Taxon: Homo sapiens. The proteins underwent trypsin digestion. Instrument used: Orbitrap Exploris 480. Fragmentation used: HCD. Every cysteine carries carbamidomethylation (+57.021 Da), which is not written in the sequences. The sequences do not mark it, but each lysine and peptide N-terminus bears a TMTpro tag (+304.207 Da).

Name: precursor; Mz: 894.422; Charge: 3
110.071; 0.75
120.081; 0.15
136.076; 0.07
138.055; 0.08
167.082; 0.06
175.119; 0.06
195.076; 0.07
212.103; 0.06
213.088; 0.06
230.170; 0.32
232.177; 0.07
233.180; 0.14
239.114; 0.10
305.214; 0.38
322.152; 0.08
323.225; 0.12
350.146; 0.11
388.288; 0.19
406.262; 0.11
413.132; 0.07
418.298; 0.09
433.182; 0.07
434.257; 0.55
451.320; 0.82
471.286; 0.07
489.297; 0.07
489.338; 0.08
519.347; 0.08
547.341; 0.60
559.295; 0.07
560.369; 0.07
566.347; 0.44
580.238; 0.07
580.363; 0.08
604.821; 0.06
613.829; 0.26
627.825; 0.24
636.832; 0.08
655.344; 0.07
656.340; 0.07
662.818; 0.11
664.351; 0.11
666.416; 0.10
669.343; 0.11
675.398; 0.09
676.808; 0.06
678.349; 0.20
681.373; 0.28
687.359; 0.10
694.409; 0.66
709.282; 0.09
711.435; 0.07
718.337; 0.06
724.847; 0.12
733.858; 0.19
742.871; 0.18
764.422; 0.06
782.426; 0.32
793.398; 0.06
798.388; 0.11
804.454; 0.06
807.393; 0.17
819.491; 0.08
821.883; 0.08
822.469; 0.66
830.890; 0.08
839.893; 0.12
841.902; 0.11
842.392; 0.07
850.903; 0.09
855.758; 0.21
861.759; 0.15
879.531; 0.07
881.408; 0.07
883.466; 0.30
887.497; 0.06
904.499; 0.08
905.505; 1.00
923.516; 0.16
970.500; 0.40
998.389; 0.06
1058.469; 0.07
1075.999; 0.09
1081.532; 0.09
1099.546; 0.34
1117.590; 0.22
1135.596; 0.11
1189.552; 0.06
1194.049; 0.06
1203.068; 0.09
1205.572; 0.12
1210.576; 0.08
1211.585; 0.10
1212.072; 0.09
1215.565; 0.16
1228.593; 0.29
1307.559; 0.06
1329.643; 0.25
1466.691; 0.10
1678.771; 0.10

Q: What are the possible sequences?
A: {"ELFQT(ph)PDHTEESTTDDK": 0.98}

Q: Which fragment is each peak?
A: 110.071 = imm(H); 120.081 = imm(F); 213.088 = int. PD; 239.114 = int. HT; 305.214 = tag ion; 350.146 = int. PDH; 406.262 = a1; 434.257 = b1; 451.320 = y1; 519.347 = a2; 547.341 = b2; 566.347 = y2; 580.238 = int. PDHTE; 627.825 = b8-H3PO4 2+; 664.351 = y3-NH3; 666.416 = a3; 676.808 = b8 2+; 678.349 = b9-H3PO4 2+; 681.373 = y3; 694.409 = b3; 709.282 = int. PDHTEE; 718.337 = b9-H2O 2+; 724.847 = y10-H2O 2+; 733.858 = y10 2+; 742.871 = b10-H3PO4 2+; 764.422 = y4-H2O; 782.426 = y4; 804.454 = b4-H2O; 807.393 = b11-H3PO4 2+; 822.469 = b4; 830.890 = y12-H2O 2+; 839.893 = y12 2+; 850.903 = b12-H3PO4 2+; 861.759 = precursor-H3PO4 3+; 881.408 = y13-H3PO4 2+; 883.466 = y5; 905.505 = b5-H3PO4; 970.500 = y6; 1058.469 = b15 2+; 1081.532 = y7-H2O; 1099.546 = y7; 1117.590 = b7-H3PO4; 1210.576 = y8-H2O; 1211.585 = y8-H2O M+1; 1215.565 = b7; 1228.593 = y8; 1329.643 = y9; 1466.691 = y10; 1678.771 = y12

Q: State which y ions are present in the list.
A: y1, y2, y3, y4, y5, y6, y7, y8, y9, y10 and y12.